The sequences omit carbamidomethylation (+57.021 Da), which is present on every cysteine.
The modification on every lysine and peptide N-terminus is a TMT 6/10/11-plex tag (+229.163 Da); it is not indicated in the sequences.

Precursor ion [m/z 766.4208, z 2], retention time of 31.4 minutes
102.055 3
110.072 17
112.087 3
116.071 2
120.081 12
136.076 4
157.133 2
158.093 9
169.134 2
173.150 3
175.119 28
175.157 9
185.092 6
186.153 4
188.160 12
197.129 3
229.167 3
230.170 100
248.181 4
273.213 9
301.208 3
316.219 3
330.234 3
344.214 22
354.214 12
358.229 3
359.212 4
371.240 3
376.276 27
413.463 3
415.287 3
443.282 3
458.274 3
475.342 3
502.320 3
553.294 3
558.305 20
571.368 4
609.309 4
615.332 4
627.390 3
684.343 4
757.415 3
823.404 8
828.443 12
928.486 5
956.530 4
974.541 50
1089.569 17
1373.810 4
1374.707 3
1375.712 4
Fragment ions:
m/z 230.170: tag ion
m/z 974.541: y9
m/z 175.119: y1
m/z 344.214: b1
m/z 558.305: b3
m/z 1089.569: y10
m/z 120.081: immonium F
m/z 828.443: b6
m/z 354.214: y3-NH3
m/z 158.093: y1-NH3
m/z 185.092: SP internal
m/z 615.332: b4
m/z 956.530: y9-H2O
m/z 415.287: a2
m/z 458.274: y4
m/z 443.282: b2
m/z 757.415: precursor-H2O 2+
m/z 112.087: immonium R-NH3
m/z 197.129: PV internal
m/z 316.219: a1
m/z 371.240: y3
m/z 169.134: PV-CO internal
Top hit: NVN[Deamidated]GVNFVSPVR, probability 99%
Modifications: deamidation on N3
Explained intensity: 66%
Bond coverage: 8 of 11
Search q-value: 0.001
Neutral mass: 1530.827 Da

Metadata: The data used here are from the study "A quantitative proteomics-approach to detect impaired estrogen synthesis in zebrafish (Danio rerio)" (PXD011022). Organism: Danio rerio. Recorded for this sample: material: testis; time: 21 days exposure. Digestion enzyme: trypsin. Acquisition instrument: Q Exactive.